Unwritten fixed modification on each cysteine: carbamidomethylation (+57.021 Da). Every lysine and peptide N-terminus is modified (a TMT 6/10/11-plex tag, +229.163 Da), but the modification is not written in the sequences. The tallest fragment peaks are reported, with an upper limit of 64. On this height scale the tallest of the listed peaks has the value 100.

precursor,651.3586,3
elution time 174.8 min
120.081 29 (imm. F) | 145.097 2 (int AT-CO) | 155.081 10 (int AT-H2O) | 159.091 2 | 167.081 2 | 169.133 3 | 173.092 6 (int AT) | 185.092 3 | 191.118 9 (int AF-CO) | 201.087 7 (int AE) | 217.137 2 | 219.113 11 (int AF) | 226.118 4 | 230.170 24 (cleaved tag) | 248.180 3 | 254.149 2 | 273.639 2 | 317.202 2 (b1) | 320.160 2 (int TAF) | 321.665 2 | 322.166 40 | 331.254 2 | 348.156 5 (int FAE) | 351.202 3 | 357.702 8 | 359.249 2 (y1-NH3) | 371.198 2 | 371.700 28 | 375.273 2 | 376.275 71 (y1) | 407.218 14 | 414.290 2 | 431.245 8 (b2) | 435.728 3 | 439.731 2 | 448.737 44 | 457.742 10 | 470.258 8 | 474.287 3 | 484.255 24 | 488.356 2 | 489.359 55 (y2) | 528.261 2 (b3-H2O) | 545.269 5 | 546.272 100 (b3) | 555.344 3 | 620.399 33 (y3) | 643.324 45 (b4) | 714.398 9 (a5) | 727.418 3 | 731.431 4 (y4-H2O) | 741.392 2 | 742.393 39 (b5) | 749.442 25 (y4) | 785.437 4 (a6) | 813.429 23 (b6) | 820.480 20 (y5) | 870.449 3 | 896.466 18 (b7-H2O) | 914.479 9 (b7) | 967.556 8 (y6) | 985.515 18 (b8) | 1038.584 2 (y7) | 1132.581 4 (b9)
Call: SNDPVATAFAEMLK, 0.99
Elemental formula: C81[13C]8H144N18[15N]2O26S | Monoisotopic mass: 1951.0490 Da | Cleavages seen: 13 of 13 | From protein: Tropomodulin-3 (TMOD3, Q9NYL9) | Protein positions: 239-252 | Species: Homo sapiens | Observed mass: 1951.054 Da

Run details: Material from Homo sapiens was analysed. Experimental condition: material: lung tissue; clinical group: never-smoker lung adenocarcinoma without EGFR or ALK alteration; extract: tryptic peptides, high-pH reversed-phase fraction, global proteome; fraction: 24. Enzymatic digestion was performed using trypsin. Instrument: Q Exactive (fragmentation by HCD).